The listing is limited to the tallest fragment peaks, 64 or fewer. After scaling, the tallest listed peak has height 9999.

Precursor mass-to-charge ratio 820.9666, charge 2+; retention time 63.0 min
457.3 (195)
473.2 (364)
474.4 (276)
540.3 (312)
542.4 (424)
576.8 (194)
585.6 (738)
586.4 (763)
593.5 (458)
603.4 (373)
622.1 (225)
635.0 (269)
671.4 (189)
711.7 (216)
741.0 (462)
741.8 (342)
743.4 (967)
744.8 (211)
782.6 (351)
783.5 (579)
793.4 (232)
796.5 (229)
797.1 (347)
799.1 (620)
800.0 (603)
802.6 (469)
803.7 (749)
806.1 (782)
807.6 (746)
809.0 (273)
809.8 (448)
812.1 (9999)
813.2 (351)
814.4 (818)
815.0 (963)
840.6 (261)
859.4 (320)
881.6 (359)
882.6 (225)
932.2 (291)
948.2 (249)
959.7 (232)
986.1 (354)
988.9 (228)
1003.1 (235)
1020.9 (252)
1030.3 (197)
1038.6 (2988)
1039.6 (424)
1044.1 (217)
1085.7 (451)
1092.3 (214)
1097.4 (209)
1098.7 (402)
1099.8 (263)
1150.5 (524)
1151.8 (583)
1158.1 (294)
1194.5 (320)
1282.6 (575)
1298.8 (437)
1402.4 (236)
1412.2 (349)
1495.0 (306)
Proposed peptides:
1. QTIFLPVVGLVDPDK (near certain)
Modified residues: none
Theoretical neutral mass: 1639.9185 Da
Error: +0.1 ppm
Explained intensity: 50%
Backbone bonds with an ion: 5 of 14
Order not shown by the fragments: Q1-I3, P6-V8, G9-D12, P13-K15
Annotated peaks:
- y7, 743.4
- y10, 1038.6
- y11, 1151.8
- y12, 1298.8
- b5, 603.4
- b12, 1282.6
- y4-NH3, 457.3
- b4-NH3, 473.2
- b5-NH3, 586.4
- b7-NH3, 782.6
- b8-NH3, 881.6
- precursor-H2O(2+), 812.1
- b8-NH3 M+1, 882.6
- y10 M+1, 1039.6

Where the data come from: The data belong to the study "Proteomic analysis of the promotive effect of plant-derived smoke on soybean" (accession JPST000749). Sample details: organism: Glycine max (soybean). The sample was digested using trypsin. Data acquired on LTQ Orbitrap. Expect fragment mass errors of up to 0.5 m/z.